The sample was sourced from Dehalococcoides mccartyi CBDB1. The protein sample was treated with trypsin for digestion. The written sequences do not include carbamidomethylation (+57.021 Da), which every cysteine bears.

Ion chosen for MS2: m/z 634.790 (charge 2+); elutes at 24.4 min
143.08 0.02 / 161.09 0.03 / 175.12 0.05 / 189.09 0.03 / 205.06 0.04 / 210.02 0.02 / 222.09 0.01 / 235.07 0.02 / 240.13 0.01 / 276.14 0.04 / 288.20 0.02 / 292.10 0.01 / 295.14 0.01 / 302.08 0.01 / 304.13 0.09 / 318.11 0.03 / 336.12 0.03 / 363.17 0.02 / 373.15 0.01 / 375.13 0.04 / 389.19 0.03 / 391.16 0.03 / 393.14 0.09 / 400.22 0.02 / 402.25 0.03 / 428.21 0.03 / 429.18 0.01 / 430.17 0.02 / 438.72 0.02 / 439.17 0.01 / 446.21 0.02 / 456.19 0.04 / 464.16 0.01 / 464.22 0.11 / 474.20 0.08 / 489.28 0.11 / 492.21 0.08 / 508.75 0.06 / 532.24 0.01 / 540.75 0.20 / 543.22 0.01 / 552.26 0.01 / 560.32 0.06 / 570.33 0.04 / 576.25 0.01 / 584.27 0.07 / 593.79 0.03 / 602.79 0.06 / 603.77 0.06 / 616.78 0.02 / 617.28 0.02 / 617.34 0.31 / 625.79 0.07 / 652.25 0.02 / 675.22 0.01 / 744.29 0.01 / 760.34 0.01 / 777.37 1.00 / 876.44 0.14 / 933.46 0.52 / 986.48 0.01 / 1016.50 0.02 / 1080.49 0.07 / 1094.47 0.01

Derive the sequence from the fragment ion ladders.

With a charge of 2+, the precursor at m/z 634.790 amounts to 1267.565 Da as a neutral molecule.

With water plus a proton (19.018) as the starting point, the y ladder from the C-terminus reads:
y1 175.12: +156.10 = R
y2 288.20: +113.08 = L/I
y3 402.25: +114.05 = N
y4 489.28: +87.03 = S
y5 560.32: +71.04 = A
y6 617.34: +57.02 = G
y7 777.37: +160.03 = C(+57.02)
y8 876.44: +99.07 = V
y9 933.46: +57.02 = G
y10 1080.49: +147.03 = M(+15.99)
Gap between the last y ion and the whole peptide (MH+): 188.08 = a gap that fits S + T (order open)

b series read N-terminus first; origin at a proton (1.007):
b2 189.09: +188.08 = a gap that fits S + T (order open)
b3 336.12: +147.03 = M(+15.99)
b4 393.14: +57.02 = G
b5 492.21: +99.07 = V
b6 652.25: +160.04 = C(+57.02)
b? 1094.47: +442.22 = a gap, not read here
Step from the final b ion to the whole peptide (MH+ - H2O): 156.09 = R

Together the steps give {188.08}M[+15.9949]GVCGASNLR, with each open stretch written as its mass. L is written for L/I.

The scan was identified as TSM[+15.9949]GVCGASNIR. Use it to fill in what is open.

TS accounts for the 188.08 gap (calc. 188.080).
Total: 1267.565 Da calculated, 1267.565 Da from the precursor.

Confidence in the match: firm, 99%
Peaks accounted for:
161.09 → a2
175.12 → y1
189.09 → b2
205.06 → internal M[+15.9949]G
235.07 → internal SM[+15.9949]
288.20 → y2
292.10 → internal SM[+15.9949]G
304.13 → internal M[+15.9949]GV
318.11 → b3-H2O
336.12 → b3
375.13 → b4-H2O
389.19 → y7++
391.16 → internal SM[+15.9949]GV
393.14 → b4
402.25 → y3
428.21 → b5-CH4SO
438.72 → y8++
464.16 → internal M[+15.9949]GVC
464.22 → a5
474.20 → b5-H2O
489.28 → y4
492.21 → b5
508.75 → y10-CH4SO++
532.24 → y10-NH3++
540.75 → y10++
552.26 → y11-CH4SO++
560.32 → y5
584.27 → y11++
602.79 → p-CH4SO++
617.34 → y6
625.79 → p-H2O++
652.25 → b6
760.34 → y7-NH3
777.37 → y7
876.44 → y8
933.46 → y9
1016.50 → y10-CH4SO
1080.49 → y10
1094.47 → b11